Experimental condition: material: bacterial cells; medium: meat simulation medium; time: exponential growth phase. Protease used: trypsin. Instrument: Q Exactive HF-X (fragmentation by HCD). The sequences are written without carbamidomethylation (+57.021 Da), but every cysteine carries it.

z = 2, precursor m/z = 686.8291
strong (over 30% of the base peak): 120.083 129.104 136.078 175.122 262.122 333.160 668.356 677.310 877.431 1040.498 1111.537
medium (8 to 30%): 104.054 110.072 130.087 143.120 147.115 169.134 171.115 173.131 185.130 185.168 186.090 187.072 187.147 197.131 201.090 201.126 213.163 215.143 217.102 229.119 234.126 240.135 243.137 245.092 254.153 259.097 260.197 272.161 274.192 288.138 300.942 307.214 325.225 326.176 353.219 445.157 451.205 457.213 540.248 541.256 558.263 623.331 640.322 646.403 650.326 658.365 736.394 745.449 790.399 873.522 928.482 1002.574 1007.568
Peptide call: FNAYSINQMER [99%]
Modifications: none | Formula: C59H89N17O19S | Monoisotopic mass: 1371.6241 Da | Protein match: Protein translocase subunit SecA (secA, A0A2X0Q177) | Residues: 685-695 | Order taken from the database: F1-N2, N7-E10
Assignments: {"104.05": "immonium M", "120.08": "immonium F", "136.08": "immonium Y", "173.13": "int. SI-CO", "175.12": "y1", "186.09": "int. NA", "201.13": "int. SI", "234.13": "a2", "245.09": "b2-NH3", "262.12": "b2", "333.16": "b3", "677.31": "y5", "790.40": "y6", "877.43": "y7", "1040.50": "y8", "1111.54": "y9"}